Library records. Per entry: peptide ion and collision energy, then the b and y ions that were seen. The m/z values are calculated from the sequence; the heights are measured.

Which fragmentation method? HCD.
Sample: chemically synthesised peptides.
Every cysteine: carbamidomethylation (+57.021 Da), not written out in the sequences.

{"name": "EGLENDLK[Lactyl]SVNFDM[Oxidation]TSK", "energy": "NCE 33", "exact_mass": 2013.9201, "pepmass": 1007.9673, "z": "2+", "ms2": {"147.113": [33, "y1"], "187.071": [54, "b2"], "234.145": [39, "y2"], "300.155": [33, "b3"], "335.193": [27, "y3"], "429.198": [25, "b4"], "482.228": [46, "y4"], "597.255": [22, "y5"], "744.323": [22, "y6"], "858.366": [70, "y7"], "957.435": [24, "y8"], "1044.467": [100, "y9"], "1244.583": [46, "y10"]}}

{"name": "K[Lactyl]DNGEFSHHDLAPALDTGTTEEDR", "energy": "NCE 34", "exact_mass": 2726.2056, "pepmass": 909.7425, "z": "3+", "ms2": {"175.119": [54, "y1"], "290.146": [13, "y2"], "316.150": [15, "b2"], "430.193": [7, "b3"], "548.231": [10, "y4"], "620.255": [37, "b10 2+"], "652.802": [17, "y12 2+"], "676.797": [46, "b11 2+"], "712.315": [36, "b12 2+"], "750.326": [11, "y6"], "796.360": [13, "b14 2+"], "807.348": [33, "y7"], "908.396": [61, "y8"], "1023.423": [64, "y9"], "1136.507": [35, "y10"], "1206.539": [8, "y22 2+"], "1207.544": [18, "y11"], "1304.596": [100, "y12"], "1352.587": [12, "b11"], "1375.634": [25, "y13"], "1423.624": [39, "b12"], "1488.718": [13, "y14"], "1603.745": [9, "y15"]}}

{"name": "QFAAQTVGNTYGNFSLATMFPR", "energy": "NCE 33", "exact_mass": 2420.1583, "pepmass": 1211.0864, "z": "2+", "ms2": {"175.119": [30, "y1"], "272.172": [45, "y2"], "276.134": [30, "b2"], "347.171": [45, "b3"], "418.208": [20, "b4"], "419.240": [21, "y3"], "651.328": [23, "y5"], "722.365": [30, "y6"], "835.449": [14, "y7"], "922.482": [28, "y8"], "1069.550": [20, "y9"], "1147.057": [13, "y21 2+"], "1183.593": [12, "y10"], "1240.614": [58, "y11"], "1403.678": [39, "y12"], "1504.725": [48, "y13"], "1618.768": [23, "y14"], "1675.790": [100, "y15"], "1774.858": [42, "y16"], "1875.906": [26, "y17"]}}

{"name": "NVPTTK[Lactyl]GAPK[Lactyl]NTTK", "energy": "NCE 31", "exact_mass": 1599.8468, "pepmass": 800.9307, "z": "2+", "ms2": {"147.113": [17, "y1"], "214.119": [34, "b2"], "248.160": [5, "y2"], "311.171": [3, "b3"], "412.219": [4, "b4"], "463.251": [17, "y4"], "513.267": [10, "b5"], "544.801": [5, "y9 2+"], "595.325": [7, "y10 2+"], "663.367": [11, "y5"], "694.375": [100, "y12 2+"], "743.909": [2, "y13 2+"], "760.420": [43, "y6"], "831.457": [5, "y7"], "841.441": [4, "b8"], "888.479": [56, "y8"], "1088.595": [16, "y9"], "1138.610": [3, "b10"], "1189.642": [12, "y10"], "1290.690": [10, "y11"], "1387.743": [31, "y12"]}}

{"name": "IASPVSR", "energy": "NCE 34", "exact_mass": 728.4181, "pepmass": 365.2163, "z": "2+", "ms2": {"175.119": [82, "y1"], "185.128": [46, "b2"], "229.640": [38, "y4 2+"], "262.151": [18, "y2"], "273.156": [4, "y5 2+"], "361.219": [45, "y3"], "458.272": [67, "y4"], "545.304": [95, "y5"], "616.341": [100, "y6"]}}

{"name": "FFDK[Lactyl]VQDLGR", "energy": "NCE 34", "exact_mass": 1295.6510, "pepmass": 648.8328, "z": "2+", "ms2": {"175.119": [20, "y1"], "232.140": [12, "y2"], "295.144": [13, "b2"], "345.224": [37, "y3"], "410.171": [9, "b3"], "444.251": [4, "y7 2+"], "460.251": [19, "y4"], "561.777": [2, "b9 2+"], "588.310": [54, "y5"], "610.287": [6, "b4"], "687.378": [60, "y6"], "887.495": [38, "y7"], "1002.521": [100, "y8"], "1122.547": [3, "b9"], "1149.590": [13, "y9"]}}

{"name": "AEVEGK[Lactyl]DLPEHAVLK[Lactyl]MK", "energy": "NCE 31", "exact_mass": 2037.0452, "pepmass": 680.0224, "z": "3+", "ms2": {"147.113": [11, "y1"], "201.087": [100, "b2"], "278.153": [15, "y2"], "300.155": [22, "b3"], "429.198": [2, "b4"], "449.763": [10, "y7 2+"], "478.269": [14, "y3"], "514.284": [3, "y8 2+"], "562.810": [25, "y9 2+"], "591.353": [9, "y4"], "619.352": [17, "y10 2+"], "639.304": [1, "b11 2+"], "674.823": [1, "b12 2+"], "676.866": [9, "y11 2+"], "686.336": [2, "b6"], "690.422": [8, "y5"], "761.459": [11, "y6"], "776.924": [7, "y12 2+"], "801.362": [1, "b7"], "805.435": [45, "y13 2+"], "869.956": [33, "y14 2+"], "898.518": [8, "y7"], "914.447": [1, "b8"], "919.490": [19, "y15 2+"], "984.011": [1, "y16 2+"], "1027.560": [3, "y8"], "1124.613": [41, "y9"], "1237.697": [5, "y10"], "1352.724": [5, "y11"], "1609.862": [1, "y13"]}}

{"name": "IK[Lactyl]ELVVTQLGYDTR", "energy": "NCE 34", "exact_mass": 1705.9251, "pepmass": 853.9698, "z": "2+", "ms2": {"175.119": [18, "y1"], "276.167": [64, "y2"], "314.207": [54, "b2"], "391.194": [5, "y3"], "443.250": [88, "b3"], "554.257": [8, "y4"], "556.334": [17, "b4"], "611.278": [26, "y5"], "655.403": [9, "b5"], "724.362": [16, "y6"], "852.421": [14, "y7"], "953.469": [73, "y8"], "1052.537": [100, "y9"], "1151.605": [62, "y10"], "1264.690": [42, "y11"], "1393.732": [91, "y12"]}}